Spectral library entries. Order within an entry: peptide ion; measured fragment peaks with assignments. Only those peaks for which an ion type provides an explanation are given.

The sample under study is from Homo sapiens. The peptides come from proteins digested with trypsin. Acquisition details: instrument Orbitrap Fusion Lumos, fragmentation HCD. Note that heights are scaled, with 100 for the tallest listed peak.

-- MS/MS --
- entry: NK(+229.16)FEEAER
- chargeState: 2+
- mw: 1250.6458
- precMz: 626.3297
120.08[15] [F immonium]
158.09[16] [y_1-NH3]
175.12[98] [y_1]
201.09[8] [int(EA)]
230.17[39] [cleaved tag]
277.12[9] [int(FE)]
287.14[13] [y_2-NH3]
304.16[5] [y_2]
330.13[4] [int(EEA)]
358.17[12] [y_3-NH3]
374.71[5] [b_4^2]
375.20[46] [y_3]
406.16[7] [int(FEE)]
439.23[7] [b_5^2]
444.31[6] [a_2]
472.31[59] [b_2]
504.24[28] [y_4]
569.31[13] [y_7^2]
591.38[6] [a_3]
617.33[15] [parent-H2O^2]
617.82[100] [parent-NH3^2]
619.38[23] [b_3]
633.28[9] [y_5]
634.37[4] [int(K(+229.16)FE)]
720.43[10] [a_4]
748.42[51] [b_4]
780.35[18] [y_6]
849.46[16] [a_5]
860.43[7] [b_5-NH3]
877.46[57] [b_5]
948.50[28] [b_6]
Chance of being right: 0.99

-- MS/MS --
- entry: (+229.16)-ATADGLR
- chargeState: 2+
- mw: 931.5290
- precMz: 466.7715
112.09[3] [R-NH3 immonium]
143.12[6] [int(GL-CO)]
158.09[18] [y_1-NH3]
171.11[2] [int(GL)]
175.12[55] [y_1]
230.17[40] [cleaved tag]
271.18[4] [y_2-NH3]
273.21[8] [a_1]
301.21[12] [b_1]
328.20[6] [y_3-NH3]
345.23[100] [y_3]
402.26[11] [b_2]
443.23[4] [y_4-NH3]
445.30[4] [a_3]
457.77[6] [parent-H2O^2]
460.26[3] [y_4]
473.29[16] [b_3]
531.29[3] [y_5]
588.32[74] [b_4]
627.33[2] [b_5-H2O]
632.34[9] [y_6]
645.34[62] [b_5]
Chance of being right: 0.99